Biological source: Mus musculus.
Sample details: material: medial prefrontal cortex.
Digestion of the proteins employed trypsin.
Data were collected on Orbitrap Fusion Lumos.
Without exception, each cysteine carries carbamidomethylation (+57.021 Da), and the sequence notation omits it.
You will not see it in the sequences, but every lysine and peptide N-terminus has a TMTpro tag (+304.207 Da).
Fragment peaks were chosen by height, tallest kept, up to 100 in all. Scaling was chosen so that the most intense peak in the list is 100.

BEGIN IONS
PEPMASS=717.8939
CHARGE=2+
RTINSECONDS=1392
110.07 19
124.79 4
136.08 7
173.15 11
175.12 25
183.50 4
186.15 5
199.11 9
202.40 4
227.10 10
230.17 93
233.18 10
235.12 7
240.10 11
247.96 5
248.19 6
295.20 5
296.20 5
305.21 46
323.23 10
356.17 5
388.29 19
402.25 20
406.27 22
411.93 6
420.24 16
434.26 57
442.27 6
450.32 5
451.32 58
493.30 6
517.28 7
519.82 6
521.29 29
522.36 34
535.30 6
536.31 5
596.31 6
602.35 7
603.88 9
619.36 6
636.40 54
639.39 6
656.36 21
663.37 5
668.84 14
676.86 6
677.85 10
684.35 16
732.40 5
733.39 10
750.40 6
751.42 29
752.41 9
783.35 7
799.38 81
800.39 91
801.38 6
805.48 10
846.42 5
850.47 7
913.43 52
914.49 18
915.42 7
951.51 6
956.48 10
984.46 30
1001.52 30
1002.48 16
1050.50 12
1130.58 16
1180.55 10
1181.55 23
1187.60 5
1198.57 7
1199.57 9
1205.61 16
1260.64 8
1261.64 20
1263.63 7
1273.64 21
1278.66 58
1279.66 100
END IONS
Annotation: y1 at 451.32, y2 at 522.36, y3 at 636.40, y4 at 751.42, y5 at 914.49, y6 at 1001.52, b1 at 434.26, b2 at 521.29, b3 at 684.35, b4 at 799.38, b5 at 913.43, b6 at 984.46, a1 at 406.27, a2 at 493.30, a3 at 656.36, Imm-Y at 136.08, tag ion at 305.21
Peptide: ESYDNAK 99%
Modified residues: only the fixed ones | Monoisotopic mass: 1433.7648 Da | Precursor error: +5.9 ppm | Share of listed intensity explained: 39% | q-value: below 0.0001 | Protein match: Attractin-like protein 1 (Atrnl1, Q6A051) | Protein's organism: Mus musculus | Precursor neutral mass: 1433.773 Da | Residues whose order the peaks leave open: none